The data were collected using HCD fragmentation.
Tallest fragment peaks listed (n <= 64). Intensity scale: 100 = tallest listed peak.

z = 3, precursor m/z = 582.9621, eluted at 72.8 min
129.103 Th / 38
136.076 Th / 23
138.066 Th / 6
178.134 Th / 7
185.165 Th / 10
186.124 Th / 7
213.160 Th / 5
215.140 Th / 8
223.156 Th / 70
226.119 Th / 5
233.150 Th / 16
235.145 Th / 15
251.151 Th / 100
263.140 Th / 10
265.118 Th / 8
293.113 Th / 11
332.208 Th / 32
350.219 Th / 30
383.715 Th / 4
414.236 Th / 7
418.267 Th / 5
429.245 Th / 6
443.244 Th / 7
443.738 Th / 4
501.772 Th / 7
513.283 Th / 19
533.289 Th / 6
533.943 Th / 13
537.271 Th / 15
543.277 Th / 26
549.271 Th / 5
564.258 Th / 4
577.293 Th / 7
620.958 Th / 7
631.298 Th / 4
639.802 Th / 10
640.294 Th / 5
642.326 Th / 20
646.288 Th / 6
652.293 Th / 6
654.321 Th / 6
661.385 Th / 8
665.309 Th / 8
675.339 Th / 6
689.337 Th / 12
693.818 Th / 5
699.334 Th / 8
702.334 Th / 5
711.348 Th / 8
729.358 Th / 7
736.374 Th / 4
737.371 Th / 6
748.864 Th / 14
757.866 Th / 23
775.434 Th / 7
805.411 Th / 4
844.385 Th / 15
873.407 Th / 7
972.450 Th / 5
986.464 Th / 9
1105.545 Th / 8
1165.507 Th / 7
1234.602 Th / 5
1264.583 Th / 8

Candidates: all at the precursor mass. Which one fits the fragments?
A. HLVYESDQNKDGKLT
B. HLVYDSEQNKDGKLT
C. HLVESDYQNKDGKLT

A - HLVYESDQNKDGKLT. Match counts for b and y ions: 20 for A, 17 for B and 15 for C.

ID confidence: confident
Peak assignments: imm Y at 136.08; internal-LV-CO at 185.17; internal-GK at 186.12; internal-LV at 213.16; y2-H2O at 215.14; a2 at 223.16; y2 at 233.15; internal-VY-CO at 235.15; b2 at 251.15; internal-VY at 263.14; internal-YE-CO at 265.12; internal-YE at 293.11; b3-H2O at 332.21; b3 at 350.22; internal-DGKL at 414.24; y4 at 418.27; internal-KDGK at 429.25; y8-H2O 2+ at 443.24; y8-NH3 2+ at 443.74; b4 at 513.28; y5 at 533.29; y14 3+ at 537.27; precursor-NH3 3+ at 577.29; b5 at 642.33; y6 at 661.39; b11 2+ at 665.31; b12 2+ at 693.82; y12 2+ at 699.33; b6-H2O at 711.35; b6 at 729.36; y13 2+ at 748.86; b13 2+ at 757.87; y7 at 775.43; y14 2+ at 805.41; b7 at 844.39; b8 at 972.45; y10 at 1105.55; y11 at 1234.60